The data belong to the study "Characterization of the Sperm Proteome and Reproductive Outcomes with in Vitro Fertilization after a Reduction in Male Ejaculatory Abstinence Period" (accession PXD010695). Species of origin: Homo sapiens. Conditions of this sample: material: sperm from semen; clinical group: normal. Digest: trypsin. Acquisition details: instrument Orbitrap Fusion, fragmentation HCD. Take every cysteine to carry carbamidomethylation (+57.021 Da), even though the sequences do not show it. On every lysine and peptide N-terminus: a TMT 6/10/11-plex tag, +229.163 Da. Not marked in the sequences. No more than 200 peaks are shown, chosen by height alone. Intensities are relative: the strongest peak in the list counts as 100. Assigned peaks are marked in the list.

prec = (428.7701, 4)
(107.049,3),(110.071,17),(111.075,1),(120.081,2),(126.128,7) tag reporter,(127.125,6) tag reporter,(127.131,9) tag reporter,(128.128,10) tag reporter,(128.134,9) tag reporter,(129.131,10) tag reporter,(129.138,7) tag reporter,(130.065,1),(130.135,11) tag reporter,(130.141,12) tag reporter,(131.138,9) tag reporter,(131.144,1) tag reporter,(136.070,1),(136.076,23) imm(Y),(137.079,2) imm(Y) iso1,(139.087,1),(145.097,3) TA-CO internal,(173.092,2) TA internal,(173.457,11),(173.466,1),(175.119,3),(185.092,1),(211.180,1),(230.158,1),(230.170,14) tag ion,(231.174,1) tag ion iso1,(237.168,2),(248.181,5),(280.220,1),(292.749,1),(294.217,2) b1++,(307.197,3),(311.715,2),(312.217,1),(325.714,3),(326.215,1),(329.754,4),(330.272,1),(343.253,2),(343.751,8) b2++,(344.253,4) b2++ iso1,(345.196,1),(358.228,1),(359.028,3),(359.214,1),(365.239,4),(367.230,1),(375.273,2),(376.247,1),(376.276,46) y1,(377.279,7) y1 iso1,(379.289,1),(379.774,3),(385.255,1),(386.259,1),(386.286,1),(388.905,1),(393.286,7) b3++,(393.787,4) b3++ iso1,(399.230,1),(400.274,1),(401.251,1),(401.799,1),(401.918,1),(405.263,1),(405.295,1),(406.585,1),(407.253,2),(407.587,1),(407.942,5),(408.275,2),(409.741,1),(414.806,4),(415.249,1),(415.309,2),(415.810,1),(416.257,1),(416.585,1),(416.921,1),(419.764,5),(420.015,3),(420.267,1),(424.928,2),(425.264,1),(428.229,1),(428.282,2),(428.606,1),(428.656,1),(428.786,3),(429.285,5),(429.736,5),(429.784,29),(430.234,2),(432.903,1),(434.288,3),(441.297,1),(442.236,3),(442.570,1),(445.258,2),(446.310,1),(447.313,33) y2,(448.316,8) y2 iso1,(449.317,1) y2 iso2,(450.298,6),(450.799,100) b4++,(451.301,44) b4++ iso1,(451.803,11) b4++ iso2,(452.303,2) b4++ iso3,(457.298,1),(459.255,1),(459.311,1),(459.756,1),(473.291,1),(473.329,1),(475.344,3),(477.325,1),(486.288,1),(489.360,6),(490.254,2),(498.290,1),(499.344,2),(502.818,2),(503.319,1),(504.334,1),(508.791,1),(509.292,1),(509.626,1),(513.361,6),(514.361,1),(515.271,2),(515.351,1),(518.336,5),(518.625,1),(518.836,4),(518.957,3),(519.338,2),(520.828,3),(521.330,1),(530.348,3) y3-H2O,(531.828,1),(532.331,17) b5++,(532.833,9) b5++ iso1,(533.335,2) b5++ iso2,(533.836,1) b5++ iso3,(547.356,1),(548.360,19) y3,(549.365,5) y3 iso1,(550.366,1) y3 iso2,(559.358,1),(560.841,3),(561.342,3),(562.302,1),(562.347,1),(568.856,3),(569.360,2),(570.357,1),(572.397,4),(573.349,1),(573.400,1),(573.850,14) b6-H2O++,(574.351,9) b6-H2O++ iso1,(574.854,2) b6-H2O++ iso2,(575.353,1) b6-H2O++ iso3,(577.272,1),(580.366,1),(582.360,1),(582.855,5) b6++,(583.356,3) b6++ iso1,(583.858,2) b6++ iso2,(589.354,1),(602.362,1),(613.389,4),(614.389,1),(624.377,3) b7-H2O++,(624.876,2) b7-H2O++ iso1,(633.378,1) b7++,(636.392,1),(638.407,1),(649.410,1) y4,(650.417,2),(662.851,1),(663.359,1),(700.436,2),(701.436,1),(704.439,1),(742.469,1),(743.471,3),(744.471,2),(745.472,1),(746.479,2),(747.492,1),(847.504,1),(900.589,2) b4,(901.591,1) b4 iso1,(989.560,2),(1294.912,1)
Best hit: KVVDYTTAK - 99%
Modifications: only the fixed ones | Molecular formula: C70[13C]12H137N14[15N]3O21 | Theoretical neutral mass: 1711.0489 Da | Matched intensity: 62% | Source protein: Ras-related protein Rab-1A (RAB1A, P62820) | Location: 132-140 | Organism: Homo sapiens | Neutral mass: 1711.051 Da